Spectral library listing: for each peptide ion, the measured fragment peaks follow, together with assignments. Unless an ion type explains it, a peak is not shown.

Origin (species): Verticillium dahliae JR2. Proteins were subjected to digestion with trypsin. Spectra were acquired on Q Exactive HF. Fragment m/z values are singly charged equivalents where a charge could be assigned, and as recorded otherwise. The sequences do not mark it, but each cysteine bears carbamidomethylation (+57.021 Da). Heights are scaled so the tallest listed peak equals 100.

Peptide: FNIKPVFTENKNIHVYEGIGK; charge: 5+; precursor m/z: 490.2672
186.124	33	y2-H2O
187.108	11	y2-NH3
204.135	81	y2
228.134	13	GIG internal
243.145	5	b4-H2O^2
245.091	22	b2-NH3
262.119	49	b2
317.218	13	y3
330.182	14	VFT-H2O internal
344.197	7	PVF internal
348.194	6	VFT internal
350.135	26	YEG internal
374.241	45	y4
445.247	7	PVFT internal
451.738	7	y8^2
485.269	6	y5-H2O
486.270	12	b4-NH3
503.284	37	y5
666.344	100	y6
686.372	10	y12^2
699.423	6	b6
765.411	40	y7
884.472	29	y8-H2O
902.467	24	y8
1129.594	6	y10
1601.821	8	y14
1748.887	24	y15
Estimated confidence: 0.99

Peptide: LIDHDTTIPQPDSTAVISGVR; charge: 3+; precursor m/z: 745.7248
173.128	4	IS-CO internal
175.119	6	y1
185.092	5	PD-CO internal
197.128	2	TI-H2O internal
198.124	13	PQ-CO internal
201.123	3	IS internal
213.087	11	PD internal
215.139	4	TI internal
226.119	57	PQ internal
240.134	4	b4^2
253.093	4	DH internal
258.145	3	ISG internal
282.109	2	PDS-H2O internal
300.119	7	PDS internal
331.208	4	y3
368.118	3	DHD internal
418.240	8	y4
479.258	2	b4
531.326	17	y5
551.293	3	y11^2
571.268	3	PDSTAV internal
594.286	7	b5
630.394	21	y6
677.324	5	b6-H2O
695.334	5	b6
701.430	19	y7
778.373	33	b7-H2O
796.382	22	b7
802.478	9	y8
881.470	5	a8
889.510	26	y9
891.456	37	b8-H2O
909.468	30	b8
1004.541	7	y10
1083.569	5	y11-H2O
1101.590	100	y11
1134.579	5	b10
1212.611	5	y12-NH3
Estimated confidence: 0.99

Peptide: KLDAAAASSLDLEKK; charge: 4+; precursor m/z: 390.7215
115.087	36	AA-CO internal
129.102	100	y1-H2O
130.087	16	y1-NH3
131.082	21	AS-CO internal
143.082	26	AA internal
147.077	33	SS-CO internal
147.113	31	y1
159.077	14	AS internal
173.129	65	SL-CO internal
175.072	25	SS internal
201.124	25	SL internal
214.192	7	a2
224.176	6	b2-H2O
229.119	21	LD internal
243.134	5	LE internal
257.197	6	y2-H2O
275.208	61	y2
300.156	7	LDA internal
316.150	16	SLD internal
329.147	4	DAAA internal
339.204	15	b3-H2O
357.214	16	b3
358.164	7	DLE internal
386.240	6	y3-H2O
400.256	21	a4
403.180	6	SSLD internal
404.251	8	y3
410.241	13	b4-H2O
416.742	6	y7^2
428.249	73	b4
460.260	14	y8^2
471.291	17	a5
481.281	4	b5-H2O
499.289	72	b5
517.336	24	y4
542.331	7	a6
570.325	31	b6
632.362	81	y5
745.444	44	y6
832.473	25	y7
919.506	14	y8
Estimated confidence: 0.99

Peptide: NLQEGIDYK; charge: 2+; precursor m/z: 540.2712
84.045	5	immonium E-H2O
84.082	5	immonium K-NH3
86.097	51	immonium L/I
88.040	30	immonium D
101.072	8	immonium Q
129.103	19	y1-H2O
130.087	6	y1-NH3
136.076	5	immonium Y
147.113	17	y1
200.140	100	a2
228.135	16	b2
310.176	44	y2
356.195	5	b3
425.203	5	y3
525.228	5	b5-NH3
595.306	8	y5
724.350	8	y6
835.388	8	y7-NH3
Estimated confidence: 0.99